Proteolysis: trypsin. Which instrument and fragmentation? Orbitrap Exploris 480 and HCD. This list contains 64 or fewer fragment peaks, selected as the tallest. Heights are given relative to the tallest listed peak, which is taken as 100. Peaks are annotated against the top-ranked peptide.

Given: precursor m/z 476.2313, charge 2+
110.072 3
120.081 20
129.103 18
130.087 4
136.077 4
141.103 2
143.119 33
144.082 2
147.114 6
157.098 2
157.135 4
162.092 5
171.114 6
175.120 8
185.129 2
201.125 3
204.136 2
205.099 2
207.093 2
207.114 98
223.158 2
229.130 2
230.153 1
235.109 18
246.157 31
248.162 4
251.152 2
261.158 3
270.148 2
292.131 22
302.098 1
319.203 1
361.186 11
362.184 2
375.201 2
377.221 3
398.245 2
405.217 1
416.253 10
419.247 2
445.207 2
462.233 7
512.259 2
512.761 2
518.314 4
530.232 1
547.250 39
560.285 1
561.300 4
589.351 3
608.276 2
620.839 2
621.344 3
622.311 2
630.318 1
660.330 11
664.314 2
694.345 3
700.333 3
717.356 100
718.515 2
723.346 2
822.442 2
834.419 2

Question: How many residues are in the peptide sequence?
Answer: Number of residues: 9.

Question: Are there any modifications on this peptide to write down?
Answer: The answer is no.

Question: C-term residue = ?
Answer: R, arginine.

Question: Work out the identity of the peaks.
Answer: y1 = 175.120 | y2 = 246.157 | y3 = 361.186 | y5 = 547.250 | y6 = 660.330 | y7 = 717.356 | b2 = 235.109 | b3 = 292.131 | b4 = 405.217 | y2-17 = 229.130 | y7-17 = 700.333 | a2 = 207.114 | a4 = 377.221 | internal GL-28 = 143.119 | internal LA-28 = 157.135 | internal GL = 171.114 | internal LA = 185.129 | internal FG = 205.099 | internal ADD = 302.098 | Imm-F = 120.081

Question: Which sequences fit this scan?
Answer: SFGLADDAR
P(correct): 99%

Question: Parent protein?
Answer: TolC family protein (C3Y92_03615, A0A4P6HMP2, Solidesulfovibrio carbinolicus), residues 202 to 210.

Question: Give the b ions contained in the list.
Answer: b2, b3 and b4.

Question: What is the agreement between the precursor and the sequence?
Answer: theoretical_mz=476.2302; error=+2.4 ppm.